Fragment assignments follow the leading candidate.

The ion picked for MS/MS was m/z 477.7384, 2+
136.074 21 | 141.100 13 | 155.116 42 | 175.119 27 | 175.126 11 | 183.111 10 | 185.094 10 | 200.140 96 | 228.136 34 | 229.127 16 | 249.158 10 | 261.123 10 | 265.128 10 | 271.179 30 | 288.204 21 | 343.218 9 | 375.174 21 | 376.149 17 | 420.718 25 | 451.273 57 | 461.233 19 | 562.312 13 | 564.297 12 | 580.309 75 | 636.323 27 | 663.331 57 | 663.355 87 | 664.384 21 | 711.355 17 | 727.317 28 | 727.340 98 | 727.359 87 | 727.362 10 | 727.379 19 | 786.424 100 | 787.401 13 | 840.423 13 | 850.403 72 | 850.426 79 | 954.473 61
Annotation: [(727.340, "y5"), (200.140, "a2"), (580.309, "y4"), (954.473, "p"), (451.273, "y3"), (228.136, "b2"), (271.179, "y2-NH3"), (175.119, "y1"), (420.718, "y6++"), (136.074, "imm(Y)"), (375.174, "b3"), (288.204, "y2"), (840.423, "y6")]
Top candidate: NIM(+15.99)EYLR
Confidence: 0.99
Matched intensity: 41%; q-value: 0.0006; Organism: Mus musculus; Precursor neutral mass: 953.462 Da

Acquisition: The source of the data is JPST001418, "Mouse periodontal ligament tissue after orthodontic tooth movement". In terms of species, the sample is from Mus musculus. Experimental condition: strain: C57BL/6J; material: periodontal ligament, mesial side (compression); treatment: orthodontic tooth movement (Ni-Ti coil spring, 25 gf); time: 14 days. Digested with trypsin. Data acquired on TripleTOF 5600.